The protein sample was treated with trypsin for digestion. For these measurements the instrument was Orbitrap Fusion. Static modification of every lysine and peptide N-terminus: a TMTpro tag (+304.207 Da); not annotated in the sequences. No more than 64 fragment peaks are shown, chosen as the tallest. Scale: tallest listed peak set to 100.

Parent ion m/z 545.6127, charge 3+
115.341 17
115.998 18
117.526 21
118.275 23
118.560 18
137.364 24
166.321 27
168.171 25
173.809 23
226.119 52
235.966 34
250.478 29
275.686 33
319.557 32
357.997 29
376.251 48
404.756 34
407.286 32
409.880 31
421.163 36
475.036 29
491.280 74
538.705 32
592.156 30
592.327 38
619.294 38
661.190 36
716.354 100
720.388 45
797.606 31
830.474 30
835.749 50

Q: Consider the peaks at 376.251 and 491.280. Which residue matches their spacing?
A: It works out to 115.029, which fits aspartate (D) (residue mass 115.027).

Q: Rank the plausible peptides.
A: ADTQAQPQMQGR 99%

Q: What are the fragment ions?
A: b1 = 376.251, b2 = 491.280, b3 = 592.327, y5 = 619.294, y6 = 716.354, b4 = 720.388

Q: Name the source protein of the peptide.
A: Protein bassoon (Bsn, O88737), residues 3748 to 3759.

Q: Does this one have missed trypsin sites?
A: Count: 0.

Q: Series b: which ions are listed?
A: b1, b2, b3 and b4.